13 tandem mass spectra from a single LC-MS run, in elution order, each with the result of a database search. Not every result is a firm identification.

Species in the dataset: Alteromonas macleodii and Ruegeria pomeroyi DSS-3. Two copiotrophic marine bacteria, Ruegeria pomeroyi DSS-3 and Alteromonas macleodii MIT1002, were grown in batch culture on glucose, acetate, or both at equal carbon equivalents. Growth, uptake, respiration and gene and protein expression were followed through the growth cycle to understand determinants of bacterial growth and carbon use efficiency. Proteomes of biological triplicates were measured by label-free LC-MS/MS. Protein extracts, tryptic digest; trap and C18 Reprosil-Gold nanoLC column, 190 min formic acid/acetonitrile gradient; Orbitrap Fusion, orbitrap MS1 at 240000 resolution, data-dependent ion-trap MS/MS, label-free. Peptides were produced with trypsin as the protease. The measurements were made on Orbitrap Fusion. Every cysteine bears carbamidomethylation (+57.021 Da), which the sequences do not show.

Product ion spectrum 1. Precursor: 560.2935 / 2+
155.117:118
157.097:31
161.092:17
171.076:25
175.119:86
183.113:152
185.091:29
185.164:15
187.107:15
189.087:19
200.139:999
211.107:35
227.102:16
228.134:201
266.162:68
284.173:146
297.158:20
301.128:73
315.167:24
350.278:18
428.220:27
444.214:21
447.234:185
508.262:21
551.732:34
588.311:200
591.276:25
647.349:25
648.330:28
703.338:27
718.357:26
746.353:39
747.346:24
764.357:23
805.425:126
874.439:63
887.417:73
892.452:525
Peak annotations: y2 +HK = 284.17 | y3 +Y = 447.23 | y5 +TV = 647.35 | y7 +GT = 805.43 | y8 +S = 892.45 | b2 +NI = 228.13 | b3 +S = 315.17 | y2-H2O = 266.16 | y8-H2O = 874.44 | b2-NH3 = 211.11 | b3-H2O = 297.16 | a2 = 200.14 | int(YH) = 301.13
Best match: NISGTTVYHK, probability 99%
Chemical formula: C49H78N14O16
Taxon: Ruegeria pomeroyi

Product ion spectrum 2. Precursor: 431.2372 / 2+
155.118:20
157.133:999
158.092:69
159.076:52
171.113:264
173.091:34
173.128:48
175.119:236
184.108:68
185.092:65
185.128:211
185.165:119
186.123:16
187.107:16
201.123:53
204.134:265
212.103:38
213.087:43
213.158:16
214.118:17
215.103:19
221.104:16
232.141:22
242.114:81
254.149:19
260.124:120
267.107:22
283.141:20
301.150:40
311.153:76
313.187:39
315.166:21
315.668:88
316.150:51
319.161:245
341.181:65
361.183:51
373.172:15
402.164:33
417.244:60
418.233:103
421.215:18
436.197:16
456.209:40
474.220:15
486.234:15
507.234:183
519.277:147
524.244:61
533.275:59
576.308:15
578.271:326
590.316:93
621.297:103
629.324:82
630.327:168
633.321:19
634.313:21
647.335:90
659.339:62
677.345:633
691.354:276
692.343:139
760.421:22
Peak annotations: y2 +GK = 204.13 | y3 +D = 319.16 | y4 +V = 418.23 | y5 +T = 519.28 | y6 +A = 590.32 | y7 +S = 677.35 | b2 +AI = 185.13 | y2-H2O = 186.12 | y2-NH3 = 187.11 | y3-H2O = 301.15 | y7-H2O = 659.34 | b3-H2O = 254.15 | a2 = 157.13 | int(SA) = 159.08 | int(AT) = 173.09 | int(IS-CO) = 173.13 | int(IS) = 201.12 | int(VD) = 215.10 | int(SAT-H2O) = 242.11 | int(SAT) = 260.12 | int(TVD) = 316.15 | int(TVDG) = 373.17
Best match: AISATVDGK, probability 99%
Chemical formula: C36H64N10O14
Taxon: Ruegeria pomeroyi

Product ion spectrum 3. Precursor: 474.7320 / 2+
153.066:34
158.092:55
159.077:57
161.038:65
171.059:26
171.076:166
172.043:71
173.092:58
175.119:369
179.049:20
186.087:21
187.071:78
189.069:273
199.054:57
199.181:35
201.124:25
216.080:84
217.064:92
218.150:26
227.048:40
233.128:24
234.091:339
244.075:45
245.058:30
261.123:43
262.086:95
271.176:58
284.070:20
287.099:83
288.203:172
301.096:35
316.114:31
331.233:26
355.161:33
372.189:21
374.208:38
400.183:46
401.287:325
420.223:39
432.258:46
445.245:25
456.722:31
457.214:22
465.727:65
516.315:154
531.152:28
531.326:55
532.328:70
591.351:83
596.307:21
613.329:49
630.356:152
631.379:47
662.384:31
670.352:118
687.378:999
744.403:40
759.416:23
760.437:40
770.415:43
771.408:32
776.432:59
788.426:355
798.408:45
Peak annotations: y1 +R = 175.12 | y2 +I = 288.20 | y3 +L = 401.29 | y4 +D = 516.32 | y5 +N = 630.36 | y6 +G = 687.38 | y7 +T = 788.43 | b2 +CT = 262.09 | y1-NH3 = 158.09 | y2-NH3 = 271.18 | y5-NH3 = 613.33 | y6-NH3 = 670.35 | y7-H2O = 770.42 | b2-H2O = 244.08 | b3-H2O = 301.10 | b5-NH3 = 531.15 | a2 = 234.09 | precursor-H2O^2 = 465.73 | int(TG) = 159.08 | int(GND) = 287.10 | int(GNDL) = 400.18
Best match: CTGNDLIR, probability 99%
Chemical formula: C37H65N13O14S
Taxon: Ruegeria pomeroyi

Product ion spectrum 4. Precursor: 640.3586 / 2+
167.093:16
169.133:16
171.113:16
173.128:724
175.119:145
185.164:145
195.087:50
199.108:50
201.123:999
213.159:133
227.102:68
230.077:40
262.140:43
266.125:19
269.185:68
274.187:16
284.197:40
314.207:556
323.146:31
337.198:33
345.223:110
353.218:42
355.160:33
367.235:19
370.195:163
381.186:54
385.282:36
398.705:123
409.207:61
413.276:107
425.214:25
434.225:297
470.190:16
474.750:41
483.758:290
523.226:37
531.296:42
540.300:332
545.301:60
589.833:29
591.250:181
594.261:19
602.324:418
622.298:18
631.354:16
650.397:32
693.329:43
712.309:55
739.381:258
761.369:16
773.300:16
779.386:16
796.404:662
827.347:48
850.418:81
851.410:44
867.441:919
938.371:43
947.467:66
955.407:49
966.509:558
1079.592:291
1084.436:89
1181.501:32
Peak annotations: y1 +R = 175.12 | y2 +V = 274.19 | y3 +A = 345.22 | y5 +AE = 545.30 | y6 +G = 602.32 | y7 +H = 739.38 | y7^2 = 370.20 | y8 +G = 796.40 | y8^2 = 398.71 | y9 +A = 867.44 | y9^2 = 434.23 | y10 +V = 966.51 | y10^2 = 483.76 | y11 +I = 1079.59 | y11^2 = 540.30 | y12^2 +V = 589.83 | b2 +TV = 201.12 | b3 +I = 314.21 | b4 +V = 413.28 | y9-NH3 = 850.42 | y9-H2O^2 = 425.21 | y10-H2O^2 = 474.75 | y11-H2O^2 = 531.30 | a2 = 173.13 | a4 = 385.28 | precursor-H2O^2 = 631.35 | int(GH-CO) = 167.09 | int(VA) = 171.11 | int(VI-CO) = 185.16 | int(GH) = 195.09 | int(VI) = 213.16 | int(AGH) = 266.13 | int(IVA) = 284.20 | int(AGHG) = 323.15
Best match: TVIVAGHGAEAVR, probability 99%
Chemical formula: C55H94N18O17
Taxon: Ruegeria pomeroyi

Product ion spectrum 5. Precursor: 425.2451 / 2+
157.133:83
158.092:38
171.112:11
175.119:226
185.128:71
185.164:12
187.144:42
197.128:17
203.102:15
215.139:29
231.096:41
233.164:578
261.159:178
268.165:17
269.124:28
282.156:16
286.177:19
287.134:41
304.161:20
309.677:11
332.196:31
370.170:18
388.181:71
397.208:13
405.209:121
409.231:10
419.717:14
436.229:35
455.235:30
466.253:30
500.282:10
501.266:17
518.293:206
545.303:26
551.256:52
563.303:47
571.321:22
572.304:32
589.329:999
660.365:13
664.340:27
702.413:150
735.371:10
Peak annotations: y1 +R = 175.12 | y2 +E = 304.16 | y3 +T = 405.21 | y4 +L = 518.29 | y5 +A = 589.33 | y6 +L = 702.41 | b2 +FL = 261.16 | b3 +A = 332.20 | y1-NH3 = 158.09 | y2-NH3 = 287.13 | y3-NH3 = 388.18 | y4-H2O = 500.28 | y4-NH3 = 501.27 | y5-H2O = 571.32 | y5-NH3 = 572.30 | a2 = 233.16 | int(LA-CO) = 157.13 | int(LA) = 185.13 | int(LT-CO) = 187.14 | int(LT-H2O) = 197.13 | int(TE-CO) = 203.10 | int(LT) = 215.14 | int(TE) = 231.10 | int(ALT-H2O) = 268.17 | int(ALT) = 286.18
Best match: FLALTER, probability 99%
Chemical formula: C39H64N10O11
Taxon: Ruegeria pomeroyi

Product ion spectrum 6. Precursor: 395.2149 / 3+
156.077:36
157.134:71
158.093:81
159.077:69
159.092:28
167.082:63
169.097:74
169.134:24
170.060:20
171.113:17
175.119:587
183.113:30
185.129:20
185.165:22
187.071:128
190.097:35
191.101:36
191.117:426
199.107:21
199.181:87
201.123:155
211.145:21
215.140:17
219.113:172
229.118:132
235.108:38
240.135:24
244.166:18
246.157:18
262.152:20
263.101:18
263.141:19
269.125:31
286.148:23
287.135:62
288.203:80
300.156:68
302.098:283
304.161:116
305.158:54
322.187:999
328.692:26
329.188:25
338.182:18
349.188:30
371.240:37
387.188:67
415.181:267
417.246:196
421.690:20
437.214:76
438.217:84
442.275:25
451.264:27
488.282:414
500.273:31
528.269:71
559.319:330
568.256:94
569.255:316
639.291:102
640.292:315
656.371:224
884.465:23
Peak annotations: y1 +R = 175.12 | y2 +E = 304.16 | y3 +I = 417.25 | y4 +A = 488.28 | y5 +A = 559.32 | y6 +P = 656.37 | y6^2 = 328.69 | b2 +ID = 229.12 | b3 +A = 300.16 | b4 +D = 415.18 | b5 +L = 528.27 | y1-NH3 = 158.09 | y2-H2O = 286.15 | y2-NH3 = 287.14 | a2 = 201.12 | a4 = 387.19 | a5 = 500.27 | int(PAA) = 240.14 | int(DAD) = 302.10
Best match: IDADLPAAIER, probability 99%
Chemical formula: C51H86N14O18
Taxon: Ruegeria pomeroyi

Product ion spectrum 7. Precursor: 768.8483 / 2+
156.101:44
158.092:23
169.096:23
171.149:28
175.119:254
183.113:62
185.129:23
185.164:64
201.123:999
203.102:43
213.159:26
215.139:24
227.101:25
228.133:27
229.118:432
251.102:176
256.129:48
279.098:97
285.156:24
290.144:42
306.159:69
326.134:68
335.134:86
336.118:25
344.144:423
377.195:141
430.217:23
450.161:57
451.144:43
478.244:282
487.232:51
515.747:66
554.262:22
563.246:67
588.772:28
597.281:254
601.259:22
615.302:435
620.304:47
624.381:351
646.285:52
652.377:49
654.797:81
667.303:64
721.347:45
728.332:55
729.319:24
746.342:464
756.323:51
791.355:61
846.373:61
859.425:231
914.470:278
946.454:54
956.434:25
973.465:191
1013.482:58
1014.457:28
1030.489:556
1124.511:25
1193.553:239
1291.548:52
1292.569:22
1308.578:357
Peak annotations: y1 +R = 175.12 | y2 +M = 306.16 | y3 +A = 377.20 | y4 +T = 478.24 | y5 +H = 615.30 | y6 +M = 746.34 | y7 +L = 859.43 | y7^2 = 430.22 | y8 +N = 973.47 | y8^2 = 487.23 | y9 +G = 1030.49 | y9^2 = 515.75 | y10 +Y = 1193.55 | y10^2 = 597.28 | y11 +D = 1308.58 | y11^2 = 654.80 | b2 +DI = 229.12 | b3 +D = 344.14 | b7 = 791.36 | y1-NH3 = 158.09 | y6-H2O = 728.33 | y6-NH3 = 729.32 | y8-NH3 = 956.43 | y10-NH3^2 = 588.77 | y11-NH3 = 1291.55 | y11-NH3^2 = 646.29 | b3-H2O = 326.13 | a2 = 201.12 | int(NL) = 228.13 | int(DY-CO) = 251.10 | int(DY) = 279.10 | int(GNL) = 285.16 | int(YGN) = 335.13 | int(DYG) = 336.12 | int(DYGN) = 450.16
Best match: DIDYGNLMHTAMR, probability 99%
Chemical formula: C64H101N19O21S2
Taxon: Ruegeria pomeroyi

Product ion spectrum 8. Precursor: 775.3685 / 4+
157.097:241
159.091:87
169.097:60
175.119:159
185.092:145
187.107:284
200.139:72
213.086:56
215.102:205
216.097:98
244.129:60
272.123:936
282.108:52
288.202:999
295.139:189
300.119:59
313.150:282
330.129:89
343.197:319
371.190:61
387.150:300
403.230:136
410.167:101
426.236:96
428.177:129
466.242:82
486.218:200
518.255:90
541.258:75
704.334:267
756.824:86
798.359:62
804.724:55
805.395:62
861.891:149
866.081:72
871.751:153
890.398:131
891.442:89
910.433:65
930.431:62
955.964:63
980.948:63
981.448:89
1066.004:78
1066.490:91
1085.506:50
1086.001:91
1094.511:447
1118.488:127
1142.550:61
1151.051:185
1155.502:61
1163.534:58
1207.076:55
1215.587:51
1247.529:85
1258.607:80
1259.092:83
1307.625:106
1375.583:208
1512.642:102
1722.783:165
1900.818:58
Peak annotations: y1 +R = 175.12 | y2 +I = 288.20 | y3 +D = 403.23 | y4 +D = 518.26 | y5 +W = 704.33 | y7 +GE = 890.40 | y10 +GGN = 1118.49 | y11 +E = 1247.53 | y13 +GA = 1375.58 | y14 +H = 1512.64 | y14^2 = 756.82 | y16 +PL = 1722.78 | y16^2 = 861.89 | y17^2 +H = 930.43 | y18^2 +T = 980.95 | y20^2 +GL = 1066.00 | y21^2 +G = 1094.51 | y22^2 +I = 1151.05 | y24^2 +SQ = 1258.61 | y25^3 +P = 871.75 | b2 +VG = 157.10 | b3 +D = 272.12 | b4 +V = 371.19 | b5 +D = 486.22 | b8 +PSQ = 798.36 | y21-H2O^2 = 1085.51 | y21-NH3^2 = 1086.00 | a3 = 244.13 | a4 = 343.20 | int(PS) = 185.09 | int(DV-CO) = 187.11 | int(DP) = 213.09 | int(DV) = 215.10 | int(SQ) = 216.10 | int(DPS-H2O) = 282.11 | int(PSQ-H2O) = 295.14 | int(DPS) = 300.12 | int(PSQ) = 313.15 | int(DVD) = 330.13 | int(GDVD) = 387.15 | int(PSQI) = 426.24 | int(DPSQ) = 428.18 | imm. W = 159.09 | y18^2 13C = 981.45
Best match: VGDVDPSQIGGLTHPLHGAEGGNGEWDDIR, probability 99%
Chemical formula: C132H200N40O47
Taxon: Ruegeria pomeroyi

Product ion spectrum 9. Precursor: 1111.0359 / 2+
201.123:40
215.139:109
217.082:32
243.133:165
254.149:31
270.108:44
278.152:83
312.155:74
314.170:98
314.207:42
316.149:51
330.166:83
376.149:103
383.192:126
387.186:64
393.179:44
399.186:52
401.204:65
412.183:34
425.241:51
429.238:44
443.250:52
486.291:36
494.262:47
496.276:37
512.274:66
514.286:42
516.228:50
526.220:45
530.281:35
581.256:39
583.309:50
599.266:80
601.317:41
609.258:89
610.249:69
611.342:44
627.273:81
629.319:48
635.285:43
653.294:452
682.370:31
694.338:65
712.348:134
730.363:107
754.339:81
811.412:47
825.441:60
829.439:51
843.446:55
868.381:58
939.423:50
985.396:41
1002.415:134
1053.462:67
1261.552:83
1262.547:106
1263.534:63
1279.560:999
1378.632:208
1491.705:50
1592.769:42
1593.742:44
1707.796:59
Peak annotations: y2 +MK = 278.15 | y3 +D = 393.18 | y5 +PY = 653.29 | y6 +T = 754.34 | y7 +N = 868.38 | y8 +A = 939.42 | y9 +N = 1053.46 | y11 +PE = 1279.56 | y12 +V = 1378.63 | y13 +L = 1491.71 | y14 +T = 1592.77 | y15 +D = 1707.80 | b2 +IE = 243.13 | b3 +A = 314.17 | b4 +S = 401.20 | b5 +L = 514.29 | b6 +D = 629.32 | b7 +T = 730.36 | b8 +L = 843.45 | y3-NH3 = 376.15 | y5-H2O = 635.29 | y11-H2O = 1261.55 | y11-NH3 = 1262.55 | b4-H2O = 383.19 | b5-H2O = 496.28 | b7-H2O = 712.35 | b8-H2O = 825.44 | a2 = 215.14 | a5 = 486.29 | a6 = 601.32 | int(SL) = 201.12 | int(DT) = 217.08 | int(LDT-H2O) = 312.16 | int(TLV) = 314.21 | int(SLD) = 316.15 | int(LDT) = 330.17 | int(ASLD) = 387.19 | int(PENA) = 412.18 | int(LDTL) = 443.25 | int(PENAN) = 526.22 | int(PENANT) = 627.27
Best match: IEASLDTLVPENANTPYDMK, probability 99%
Chemical formula: C96H153N23O35S
Taxon: Ruegeria pomeroyi

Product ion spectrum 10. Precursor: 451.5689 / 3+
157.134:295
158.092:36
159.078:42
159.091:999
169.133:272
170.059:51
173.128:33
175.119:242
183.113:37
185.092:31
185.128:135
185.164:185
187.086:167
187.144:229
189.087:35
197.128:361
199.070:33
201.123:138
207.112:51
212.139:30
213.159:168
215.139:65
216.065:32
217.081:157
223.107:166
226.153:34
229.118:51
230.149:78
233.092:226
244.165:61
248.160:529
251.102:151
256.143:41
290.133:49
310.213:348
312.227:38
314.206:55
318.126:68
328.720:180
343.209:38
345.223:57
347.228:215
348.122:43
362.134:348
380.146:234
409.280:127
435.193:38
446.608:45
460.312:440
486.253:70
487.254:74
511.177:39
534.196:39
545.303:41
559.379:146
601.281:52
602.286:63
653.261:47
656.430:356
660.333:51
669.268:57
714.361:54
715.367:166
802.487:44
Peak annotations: y2 +TK = 248.16 | y3 +V = 347.23 | y4 +I = 460.31 | y5 +V = 559.38 | y6 +P = 656.43 | y6^2 = 328.72 | b2 +YS = 251.10 | b3 +E = 380.15 | y2-H2O = 230.15 | b2-H2O = 233.09 | b3-H2O = 362.13 | a2 = 223.11 | int(PV-CO) = 169.13 | int(VT-CO) = 173.13 | int(VT-H2O) = 183.11 | int(VI-CO) = 185.16 | int(SE-CO) = 189.09 | int(PV) = 197.13 | int(SE-H2O) = 199.07 | int(VT) = 201.12 | int(VI) = 213.16 | int(SE) = 217.08 | int(MW-CO) = 290.13 | int(PVI) = 310.21 | int(VIV) = 312.23 | int(IVT) = 314.21 | int(MW) = 318.13 | int(SEM) = 348.12 | int(PVIV) = 409.28 | int(SEMW) = 534.20 | imm. W = 159.09
Best match: YSEMWPVIVTK, probability 99%
Chemical formula: C64H97N13O17S
Taxon: Ruegeria pomeroyi

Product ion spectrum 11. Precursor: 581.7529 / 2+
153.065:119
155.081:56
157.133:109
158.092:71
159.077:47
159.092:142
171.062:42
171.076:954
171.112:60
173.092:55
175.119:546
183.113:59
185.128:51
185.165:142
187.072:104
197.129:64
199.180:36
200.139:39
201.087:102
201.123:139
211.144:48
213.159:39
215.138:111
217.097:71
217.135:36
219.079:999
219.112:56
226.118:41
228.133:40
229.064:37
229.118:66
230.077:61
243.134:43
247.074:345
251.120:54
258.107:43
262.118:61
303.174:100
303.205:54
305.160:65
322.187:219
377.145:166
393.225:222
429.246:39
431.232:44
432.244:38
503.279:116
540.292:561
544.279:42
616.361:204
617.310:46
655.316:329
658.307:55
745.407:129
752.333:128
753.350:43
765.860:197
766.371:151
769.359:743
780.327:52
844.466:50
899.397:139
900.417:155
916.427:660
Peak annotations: y1 +R = 175.12 | y2 +F = 322.19 | y3 +A = 393.23 | y4 +F = 540.29 | y5 +D = 655.32 | y6 +N = 769.36 | y7 +F = 916.43 | b2 +DM = 247.07 | y1-NH3 = 158.09 | y2-NH3 = 305.16 | y6-NH3 = 752.33 | y7-NH3 = 899.40 | b2-H2O = 229.06 | a2 = 219.08 | int(FA) = 219.11 | int(ND) = 230.08 | int(FN) = 262.12 | int(FND) = 377.15
Best match: DMFNDFAFR, probability 99%
Chemical formula: C53H71N13O15S
Taxon: Ruegeria pomeroyi

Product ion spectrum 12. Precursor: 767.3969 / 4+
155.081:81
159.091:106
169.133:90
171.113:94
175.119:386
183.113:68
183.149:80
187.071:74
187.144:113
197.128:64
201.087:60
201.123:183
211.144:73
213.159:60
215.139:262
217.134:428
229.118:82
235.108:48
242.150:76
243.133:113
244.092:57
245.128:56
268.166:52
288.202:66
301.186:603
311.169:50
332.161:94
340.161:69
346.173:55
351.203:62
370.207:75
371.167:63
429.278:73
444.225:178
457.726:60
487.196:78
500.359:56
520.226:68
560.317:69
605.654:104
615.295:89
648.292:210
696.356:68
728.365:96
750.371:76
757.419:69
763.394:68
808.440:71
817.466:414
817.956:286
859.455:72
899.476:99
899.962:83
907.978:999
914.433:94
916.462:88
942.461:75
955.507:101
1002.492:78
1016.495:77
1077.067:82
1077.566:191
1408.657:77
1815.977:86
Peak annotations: y3 +PGK = 301.19 | y4 +K = 429.28 | y5 +M = 560.32 | y15^2 = 817.47 | y20^2 = 1077.07 | b2 +AD = 187.07 | b7 = 696.36 | b9 +AM(ox) = 914.43 | b9^2 = 457.73 | y8-NH3 = 899.48 | y15-H2O^2 = 808.44 | b8-NH3 = 750.37 | int(PIG) = 268.17 | int(PFS) = 332.16 | int(PGNA) = 340.16 | int(PGNAM(ox)) = 487.20 | y20^2 13C = 1077.57
Best match: ADIKPGNAM(ox)PFSGMPIGTIVHNIEMKPGK, probability 90%
Chemical formula: C135H220N36O39S3
Taxon: Ruegeria pomeroyi

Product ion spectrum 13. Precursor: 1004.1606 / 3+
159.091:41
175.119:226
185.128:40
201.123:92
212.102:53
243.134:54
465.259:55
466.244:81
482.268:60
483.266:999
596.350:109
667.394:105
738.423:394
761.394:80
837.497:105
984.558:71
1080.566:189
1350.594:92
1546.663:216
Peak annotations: y1 +R = 175.12 | y5 = 483.27 | y6 +L = 596.35 | y7 +A = 667.39 | y8 +A = 738.42 | y9 +V = 837.50 | y10 +F = 984.56 | y5-NH3 = 466.24 | int(AL) = 185.13 | int(PGG) = 212.10 | int(LE) = 243.13
Best match: ASDYAALTEDHNAADPALEAFVAALPPGGR, probability 60%; else something unlisted, probability 40%